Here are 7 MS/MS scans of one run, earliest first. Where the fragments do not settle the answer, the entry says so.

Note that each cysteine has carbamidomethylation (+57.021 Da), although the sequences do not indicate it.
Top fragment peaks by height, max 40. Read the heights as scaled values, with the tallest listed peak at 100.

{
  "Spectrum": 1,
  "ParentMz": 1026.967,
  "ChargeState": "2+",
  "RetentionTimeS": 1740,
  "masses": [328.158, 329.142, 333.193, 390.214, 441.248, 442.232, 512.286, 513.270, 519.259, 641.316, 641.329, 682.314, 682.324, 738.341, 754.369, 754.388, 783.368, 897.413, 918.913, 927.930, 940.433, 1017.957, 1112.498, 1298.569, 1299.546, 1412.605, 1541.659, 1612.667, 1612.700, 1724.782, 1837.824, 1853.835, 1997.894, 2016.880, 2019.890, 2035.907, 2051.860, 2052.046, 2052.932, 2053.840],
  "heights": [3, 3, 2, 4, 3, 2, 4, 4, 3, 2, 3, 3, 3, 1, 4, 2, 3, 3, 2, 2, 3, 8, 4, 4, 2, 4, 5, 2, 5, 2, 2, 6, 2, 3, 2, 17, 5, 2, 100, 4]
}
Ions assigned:
333.193: y2
390.214: y3
519.259: y4
682.324: y5
783.368: y6
897.413: y7
1112.498: y9
1298.569: y11
1412.605: y12
1541.659: y13
1612.700: y14
1853.835: y16
328.158: b3
441.248: b4
512.286: b5
641.329: b6
918.913: y16-NH3++
738.341: b7-NH3
1017.957: precursor-H2O++
2052.932: precursor
442.232: int QIAQ(deam)
Candidate: AQQIAQ(deam)NGESQNTYEGWK
Reliability: 0.95
Could also be: none
Formula: C87H129N25O33
Backbone bonds with an ion: 13 of 17
Neutral mass: 2051.919 Da

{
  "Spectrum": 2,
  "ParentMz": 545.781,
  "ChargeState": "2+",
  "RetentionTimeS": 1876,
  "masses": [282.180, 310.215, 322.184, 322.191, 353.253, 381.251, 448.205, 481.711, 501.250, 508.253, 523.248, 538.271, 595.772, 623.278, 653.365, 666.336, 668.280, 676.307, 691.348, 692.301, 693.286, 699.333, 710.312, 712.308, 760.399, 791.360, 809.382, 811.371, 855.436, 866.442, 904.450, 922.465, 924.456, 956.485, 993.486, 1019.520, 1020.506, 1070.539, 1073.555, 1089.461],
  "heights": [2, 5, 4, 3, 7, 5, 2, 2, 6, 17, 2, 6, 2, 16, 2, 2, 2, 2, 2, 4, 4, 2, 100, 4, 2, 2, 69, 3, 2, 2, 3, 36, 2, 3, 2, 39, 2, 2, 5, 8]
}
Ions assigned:
508.253: y4
623.278: y5
710.312: y6
809.382: y7
922.465: y8
1019.520: y9
282.180: b3
381.251: b4
692.301: y6-H2O
693.286: y6-NH3
904.450: y8-H2O
353.253: a4
310.215: int PLV
Candidate: APLVSDGQ(deam)FR
Reliability: 0.95
Could also be: none
Formula: C48H75N13O16
Backbone bonds with an ion: 6 of 9
Neutral mass: 1089.547 Da

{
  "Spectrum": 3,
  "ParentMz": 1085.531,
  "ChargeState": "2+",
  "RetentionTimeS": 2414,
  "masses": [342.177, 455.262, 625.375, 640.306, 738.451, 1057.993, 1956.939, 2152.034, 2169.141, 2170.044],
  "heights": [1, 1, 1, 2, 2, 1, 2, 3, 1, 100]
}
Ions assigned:
640.306: y5
1956.939: y17
342.177: b3
455.262: b4
738.451: b7
2170.044: precursor
Candidate: NVQIIGLSMDTDKN(deam)SYTNR
Reliability: 0.70
Could also be: NVQIIGLSMDTDKNSYTNR via the M+1 peak (confidence 0.05)
A deamidated peptide is hard to tell from a heavier isotope of the unmodified one.
Neutral mass: 2169.047 Da

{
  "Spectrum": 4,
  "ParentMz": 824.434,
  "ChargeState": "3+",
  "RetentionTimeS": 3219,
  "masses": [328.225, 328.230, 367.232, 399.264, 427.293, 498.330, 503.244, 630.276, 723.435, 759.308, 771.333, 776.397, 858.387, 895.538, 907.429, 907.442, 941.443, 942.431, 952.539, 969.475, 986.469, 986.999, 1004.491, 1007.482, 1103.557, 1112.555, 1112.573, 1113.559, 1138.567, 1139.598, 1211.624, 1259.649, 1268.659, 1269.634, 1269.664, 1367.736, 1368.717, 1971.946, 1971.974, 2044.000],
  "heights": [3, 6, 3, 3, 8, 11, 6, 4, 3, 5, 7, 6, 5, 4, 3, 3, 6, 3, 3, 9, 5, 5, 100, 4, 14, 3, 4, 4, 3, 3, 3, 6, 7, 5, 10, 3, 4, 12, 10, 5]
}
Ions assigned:
776.397: y6
907.442: y7
1004.491: y8
1103.557: y9
1259.649: y11
986.999: y18++
2044.000: y19
328.225: b3
427.293: b4
498.330: b5
723.435: b7
895.538: b9
952.539: b10
1112.573: b11
1211.624: b12
1268.659: b13
1367.736: b14
630.276: int PMQCL
1269.664: b13 isotope
Candidate: TLIVAPQTAGCVGVVPMQCLQ(deam)VK via the M+1 peak
Reliability: 0.90
Could also be: none
Formula: C107H184N28O32S3
Backbone bonds with an ion: 13 of 22
Organism: Chryseobacterium nematophagum
Neutral mass: 2470.280 Da (M+1 peak)

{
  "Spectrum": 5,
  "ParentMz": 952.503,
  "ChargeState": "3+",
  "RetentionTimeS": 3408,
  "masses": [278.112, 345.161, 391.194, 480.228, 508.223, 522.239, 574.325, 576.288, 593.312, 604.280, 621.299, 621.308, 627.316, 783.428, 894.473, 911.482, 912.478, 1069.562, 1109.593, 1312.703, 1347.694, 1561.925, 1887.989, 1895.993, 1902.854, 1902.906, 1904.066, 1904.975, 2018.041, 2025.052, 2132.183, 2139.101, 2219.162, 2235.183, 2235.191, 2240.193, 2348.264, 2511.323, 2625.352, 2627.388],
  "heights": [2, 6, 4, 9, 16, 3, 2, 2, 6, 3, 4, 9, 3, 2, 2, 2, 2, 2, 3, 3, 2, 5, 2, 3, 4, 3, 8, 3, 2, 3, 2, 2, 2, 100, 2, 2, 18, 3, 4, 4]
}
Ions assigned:
574.325: y5
1895.993: y17
2025.052: y18
1069.562: y19++
2235.183: y20
2348.264: y21
2511.323: y22
2625.352: y23
345.161: b3
508.223: b4
621.308: b5
911.482: y16-NH3++
1109.593: y20-NH3++
604.280: b5-NH3
480.228: a4
593.312: a5
278.112: int NY
627.316: int PIEGMV
Candidate: MVNYIPIEGMVSQ(deam)NVLNKIHNIQ(deam)AK
Reliability: 0.20
Could also be: MVNYIPIEGMVSQ(deam)NVLNKIHN(deam)IQAK (confidence 0.15); MVNYIPIEGMVSQN(deam)VLNKIHNIQ(deam)AK (confidence 0.15); MVNYIPIEGMVSQNVLN(deam)KIHNIQ(deam)AK (confidence 0.10)
Same sequence; the site is what is uncertain.
Neutral mass: 2854.487 Da

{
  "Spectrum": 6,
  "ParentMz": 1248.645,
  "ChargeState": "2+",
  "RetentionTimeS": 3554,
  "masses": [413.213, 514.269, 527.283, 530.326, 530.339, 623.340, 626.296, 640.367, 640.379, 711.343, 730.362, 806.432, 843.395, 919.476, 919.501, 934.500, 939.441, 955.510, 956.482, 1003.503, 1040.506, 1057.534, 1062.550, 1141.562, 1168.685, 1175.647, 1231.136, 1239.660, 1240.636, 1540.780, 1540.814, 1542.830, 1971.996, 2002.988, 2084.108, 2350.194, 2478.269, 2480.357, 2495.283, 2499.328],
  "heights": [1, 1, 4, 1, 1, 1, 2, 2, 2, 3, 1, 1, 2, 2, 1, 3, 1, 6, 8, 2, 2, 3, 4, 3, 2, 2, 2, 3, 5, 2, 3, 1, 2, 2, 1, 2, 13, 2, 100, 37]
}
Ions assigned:
530.326: y5
806.432: y7
934.500: y8
1062.550: y9
1175.647: y10
1540.814: y13
413.213: b4
514.269: b5
843.395: b8
956.482: b9
1057.534: b10
2350.194: b21
919.476: y16-NH3++
711.343: b7-H2O
939.441: b9-NH3
1040.506: b10-NH3
1141.562: b11-NH3
Candidate: ANQVTQSNITTYLQQFQ(deam)NLGVK
Reliability: 0.50
Could also be: ANQVTQSNITTYLQQ(deam)FQNLGVK (confidence 0.35)
Same sequence; the site is what is uncertain.
Neutral mass: 2495.275 Da

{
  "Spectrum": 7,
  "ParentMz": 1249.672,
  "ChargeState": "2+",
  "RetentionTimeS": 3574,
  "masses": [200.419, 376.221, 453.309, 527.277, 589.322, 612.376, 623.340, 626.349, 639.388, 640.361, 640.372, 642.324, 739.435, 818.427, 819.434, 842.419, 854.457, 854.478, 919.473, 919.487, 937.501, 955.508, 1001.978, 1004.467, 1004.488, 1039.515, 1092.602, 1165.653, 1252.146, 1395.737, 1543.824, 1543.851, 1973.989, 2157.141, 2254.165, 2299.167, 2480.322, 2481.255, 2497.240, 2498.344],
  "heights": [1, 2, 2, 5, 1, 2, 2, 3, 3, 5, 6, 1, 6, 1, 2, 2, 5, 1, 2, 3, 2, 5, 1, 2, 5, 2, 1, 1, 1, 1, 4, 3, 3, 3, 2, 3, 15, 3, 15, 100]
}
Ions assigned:
376.221: y4
589.322: y6
818.427: y8
919.487: y9
1543.824: y15
2157.141: y21
527.277: b5
640.361: b6
739.435: b7
854.457: b8
955.508: b9
1165.653: b11
1395.737: b13
2254.165: y22-H2O
623.340: b6-NH3
937.501: b9-H2O
2498.344: precursor
Candidate: LIN(deam)ANIVDTPLETAITQTVNGTAK
Reliability: 0.80
Could also be: LINAN(deam)IVDTPLETAITQTVNGTAK (confidence 0.15)
Same sequence; the site is what is uncertain.
Organism: Chryseobacterium nematophagum
Neutral mass: 2497.329 Da

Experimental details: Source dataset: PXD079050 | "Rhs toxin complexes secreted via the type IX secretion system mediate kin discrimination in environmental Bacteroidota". The sample derives from Chryseobacterium nematophagum. The study asks how Rhs toxin complexes (RtnA, RtnB, RtnC) of Chryseobacterium nematophagum are secreted and whether secretion depends on the type IX secretion system. Culture supernatant proteins (secretomes) from wild type and a T9SS mutant were compared by label-free proteomics, three replicates each. Sample conditions: material: culture supernatant (secreted proteins); genotype: wild type; time: overnight culture; extract: TCA precipitation. The protein sample was treated with trypsin for digestion. Run on timsTOF HT.